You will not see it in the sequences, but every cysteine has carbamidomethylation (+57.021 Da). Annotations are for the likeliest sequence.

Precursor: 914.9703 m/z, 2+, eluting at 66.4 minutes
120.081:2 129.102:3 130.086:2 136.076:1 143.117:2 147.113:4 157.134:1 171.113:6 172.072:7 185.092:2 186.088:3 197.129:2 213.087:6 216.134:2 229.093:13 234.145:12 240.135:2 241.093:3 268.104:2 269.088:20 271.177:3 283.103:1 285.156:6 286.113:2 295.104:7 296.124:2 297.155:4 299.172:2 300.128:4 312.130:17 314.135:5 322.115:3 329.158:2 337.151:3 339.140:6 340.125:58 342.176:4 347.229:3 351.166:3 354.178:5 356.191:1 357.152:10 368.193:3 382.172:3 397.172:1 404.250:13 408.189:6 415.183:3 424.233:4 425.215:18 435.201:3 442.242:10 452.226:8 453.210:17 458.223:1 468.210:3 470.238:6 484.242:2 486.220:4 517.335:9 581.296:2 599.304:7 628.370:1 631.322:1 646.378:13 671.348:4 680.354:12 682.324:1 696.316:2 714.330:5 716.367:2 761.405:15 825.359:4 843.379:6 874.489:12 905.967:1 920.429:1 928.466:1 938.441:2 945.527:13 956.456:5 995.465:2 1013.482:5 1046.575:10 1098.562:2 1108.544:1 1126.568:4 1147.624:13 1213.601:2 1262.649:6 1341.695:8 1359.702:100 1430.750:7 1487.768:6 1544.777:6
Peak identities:
m/z 129.102: y1-H2O
m/z 130.086: y1-NH3
m/z 143.117: a2
m/z 147.113: y1
m/z 171.113: b2
m/z 172.072: int GN
m/z 185.092: int PD-CO
m/z 186.088: int GGA
m/z 213.087: int PD
m/z 216.134: y2-H2O
m/z 229.093: int GNG
m/z 234.145: y2
m/z 285.156: b3
m/z 286.113: int GNGG
m/z 296.124: int PDT-H2O
m/z 300.128: int NGGA
m/z 314.135: int PDT
m/z 342.176: b4
m/z 347.229: y3
m/z 382.172: b5-NH3
m/z 404.250: y4
m/z 415.183: int PDTT
m/z 442.242: a6
m/z 452.226: b6-H2O
m/z 453.210: b6-NH3
m/z 470.238: b6
m/z 486.220: int PDTTA
m/z 517.335: y5
m/z 599.304: int PDTTAL
m/z 628.370: y6-H2O
m/z 646.378: y6
m/z 671.348: y13-H2O²⁺
m/z 680.354: y13²⁺
m/z 761.405: y7
m/z 874.489: y8
m/z 905.967: p-H2O²⁺
m/z 945.527: y9
m/z 1046.575: y10
m/z 1147.624: y11
m/z 1262.649: y12
m/z 1341.695: y13-H2O
m/z 1359.702: y13
m/z 1430.750: y14
m/z 1487.768: y15
m/z 1544.777: y16
Match: IGNGGAPDTTALDELGLSK (prob. 0.99)
Monoisotopic mass: 1827.9214 Da | Mass error: +2.5 ppm | Explained intensity: 61% | Backbone bonds with an ion: 17 of 18 | Neutral mass: 1827.926 Da | Residues the ladder does not order: I1-G2

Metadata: Origin (species): Homo sapiens. Recorded for this sample: material: liver tissue; method: LC-MS/MS, Q Exactive HF. For these spectra the fragmentation method was HCD.